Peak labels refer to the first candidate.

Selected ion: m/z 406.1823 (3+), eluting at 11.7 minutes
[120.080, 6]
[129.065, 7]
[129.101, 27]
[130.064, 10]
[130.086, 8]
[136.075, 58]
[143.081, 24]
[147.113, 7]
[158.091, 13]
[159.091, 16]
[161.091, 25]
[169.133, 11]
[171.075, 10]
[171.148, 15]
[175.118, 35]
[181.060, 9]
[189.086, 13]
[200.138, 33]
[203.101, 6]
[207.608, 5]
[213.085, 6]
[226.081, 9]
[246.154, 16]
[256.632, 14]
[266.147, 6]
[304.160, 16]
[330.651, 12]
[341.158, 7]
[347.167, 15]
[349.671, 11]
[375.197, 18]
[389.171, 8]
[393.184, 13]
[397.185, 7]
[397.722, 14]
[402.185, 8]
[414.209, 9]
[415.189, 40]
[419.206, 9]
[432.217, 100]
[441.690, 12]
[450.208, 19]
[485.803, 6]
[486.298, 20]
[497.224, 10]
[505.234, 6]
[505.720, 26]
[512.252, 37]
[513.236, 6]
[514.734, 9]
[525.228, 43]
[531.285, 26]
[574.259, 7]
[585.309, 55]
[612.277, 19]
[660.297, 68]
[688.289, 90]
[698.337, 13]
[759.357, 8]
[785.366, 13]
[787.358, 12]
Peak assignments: y1-NH3 (158.09), imm W (159.09), a2 (161.09), b2-H2O (171.08), y1 (175.12), b2 (189.09), y2 (246.15), y4++ (256.63), y5-NH3++ (341.16), y5++ (349.67), y3 (375.20), y6++ (393.18), y7-NH3++ (441.69), y7++ (450.21), y8-H2O++ (505.72), y4 (512.25), y8++ (514.73), y5 (698.34), y6 (785.37)
Rank 1: STENSWHEAR, almost certain
PTMs: none
Elemental formula: C50H73N17O19
Mass error: -1.5 ppm
Intensity explained: 27%
Backbone bonds with an ion: 8 of 9
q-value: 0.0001
Protein's organism: Caenorhabditis elegans
Observed mass: 1215.525 Da

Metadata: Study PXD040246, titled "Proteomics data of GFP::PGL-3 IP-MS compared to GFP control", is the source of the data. Sample: Caenorhabditis elegans. Sample details: material: embryos; treatment: heat stress (26 °C); extract: GFP-Trap immunoprecipitation. The protease used was trypsin. The mass spectrometer used was Orbitrap Exploris 480, with HCD as the fragmentation method.